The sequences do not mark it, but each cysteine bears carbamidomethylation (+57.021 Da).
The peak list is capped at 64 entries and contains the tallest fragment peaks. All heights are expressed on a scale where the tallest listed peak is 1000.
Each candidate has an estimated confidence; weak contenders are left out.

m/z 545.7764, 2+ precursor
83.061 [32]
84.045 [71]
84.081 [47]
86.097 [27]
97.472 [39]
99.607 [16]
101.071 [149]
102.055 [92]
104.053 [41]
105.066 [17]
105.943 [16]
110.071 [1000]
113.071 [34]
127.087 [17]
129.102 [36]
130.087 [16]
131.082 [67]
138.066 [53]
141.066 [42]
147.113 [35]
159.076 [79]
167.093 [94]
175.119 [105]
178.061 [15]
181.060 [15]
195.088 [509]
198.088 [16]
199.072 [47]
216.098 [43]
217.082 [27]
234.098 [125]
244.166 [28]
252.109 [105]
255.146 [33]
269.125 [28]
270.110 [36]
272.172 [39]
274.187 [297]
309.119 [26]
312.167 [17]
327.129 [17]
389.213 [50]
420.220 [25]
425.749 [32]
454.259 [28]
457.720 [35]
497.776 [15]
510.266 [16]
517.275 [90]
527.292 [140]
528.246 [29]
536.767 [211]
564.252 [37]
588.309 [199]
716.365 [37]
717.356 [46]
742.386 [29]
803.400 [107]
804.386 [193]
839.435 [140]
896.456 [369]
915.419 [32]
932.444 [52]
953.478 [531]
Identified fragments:
immonium Q-NH3 84.045
immonium Q 101.071
immonium H 110.071
int. TG-CO 131.082
int. TG-H2O 141.066
int. TG 159.076
a2 167.093
y1 175.119
b2 195.088
int. SQ-H2O 198.088
int. SQ 216.098
b3-H2O 234.098
b3 252.109
y2-NH3 255.146
y2 272.172
y3-NH3 312.167
y8 2+ 420.220
y5-NH3 510.266
y5 527.292
parent-H2O 2+ 536.767
b6 564.252
y7 742.386
y8 839.435
y9 896.456
y10 953.478
Candidate peptides:
* HGGPSQPTGPR (firm)
Molecular formula: C45H71N17O15
Calculated mass: 1089.5316 Da
Mass error: +6.1 ppm
Explained intensity: 67%
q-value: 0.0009
Measured neutral mass: 1089.538 Da
Peptide ends: one end was not made by the enzyme

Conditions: Taxonomy: Mus musculus. Conditions of this sample: genotype: wild type. Digested with trypsin. How were the spectra acquired? On Q Exactive Plus, using HCD.